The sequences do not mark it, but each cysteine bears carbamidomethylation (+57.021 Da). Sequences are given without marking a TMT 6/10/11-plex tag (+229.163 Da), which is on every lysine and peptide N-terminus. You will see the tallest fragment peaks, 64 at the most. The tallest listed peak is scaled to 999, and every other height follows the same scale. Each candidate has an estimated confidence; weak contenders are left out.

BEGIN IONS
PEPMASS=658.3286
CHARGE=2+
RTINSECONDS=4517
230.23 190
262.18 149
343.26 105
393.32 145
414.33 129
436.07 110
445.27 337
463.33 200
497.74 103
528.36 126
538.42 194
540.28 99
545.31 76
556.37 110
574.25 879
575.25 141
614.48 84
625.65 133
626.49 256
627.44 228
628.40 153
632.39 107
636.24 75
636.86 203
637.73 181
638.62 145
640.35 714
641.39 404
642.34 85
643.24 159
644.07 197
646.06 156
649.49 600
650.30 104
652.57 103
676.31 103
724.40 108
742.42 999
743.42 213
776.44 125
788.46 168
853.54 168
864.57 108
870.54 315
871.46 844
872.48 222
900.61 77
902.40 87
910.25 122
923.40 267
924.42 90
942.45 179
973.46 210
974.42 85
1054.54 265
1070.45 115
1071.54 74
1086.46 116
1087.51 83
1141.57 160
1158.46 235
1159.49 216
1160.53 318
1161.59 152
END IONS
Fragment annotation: {"742.42": "b4", "574.25": "y5", "871.46": "b5", "649.49": "parent-18^2", "445.27": "y4", "923.40": "y8", "872.48": "b5 iso1", "743.42": "b4 iso1", "942.45": "b6", "1141.57": "b8", "393.32": "b1", "575.25": "y5 iso1", "776.44": "y7", "1070.45": "b7", "724.40": "b4-18", "540.28": "b2", "1071.54": "b7 iso1"}
Best hit: YFSDEAQAR
Estimated confidence: 99%
Alternative assignments: -
PTMs: only the fixed ones | Precursor error: +1.5 ppm | Share of listed intensity explained: 41% | Backbone bonds with an ion: 7 of 8 | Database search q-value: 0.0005 | Species: Homo sapiens | Precursor neutral mass: 1314.643 Da | Order not shown by the fragments: S3-D4

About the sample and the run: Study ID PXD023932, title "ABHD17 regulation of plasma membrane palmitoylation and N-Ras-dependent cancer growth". Sample source (organism): Homo sapiens. Proteolysis: trypsin. Frag. method: CID. MS2 resolution: low (0.5 m/z tolerance).